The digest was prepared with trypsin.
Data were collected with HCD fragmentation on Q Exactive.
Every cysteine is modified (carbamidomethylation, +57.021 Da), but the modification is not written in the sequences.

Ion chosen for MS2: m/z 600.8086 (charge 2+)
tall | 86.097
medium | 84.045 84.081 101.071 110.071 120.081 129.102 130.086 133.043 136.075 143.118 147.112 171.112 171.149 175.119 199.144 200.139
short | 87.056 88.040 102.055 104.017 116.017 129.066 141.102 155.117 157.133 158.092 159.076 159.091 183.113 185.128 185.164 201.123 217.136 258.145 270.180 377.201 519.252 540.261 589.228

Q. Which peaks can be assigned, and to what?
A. 147.112 [y(1)] | 377.201 [y(3)] | 540.261 [y(4)] | 199.144 [b(2)] | 270.180 [b(3)] | 129.102 [y(1)-H2O] | 130.086 [y(1)-NH3] | 258.145 [y(2)-H2O] | 171.149 [a(2)] | 84.045 [imm. E-H2O] | 84.081 [imm. K-NH3] | 86.097 [imm. L/I] | 88.040 [imm. D] | 102.055 [imm. E] | 136.075 [imm. Y]

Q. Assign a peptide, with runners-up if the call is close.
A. VVALYDYTEK
Posterior probability: 99%

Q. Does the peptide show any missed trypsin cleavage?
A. None were missed.

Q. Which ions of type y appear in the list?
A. y1, y3 and y4.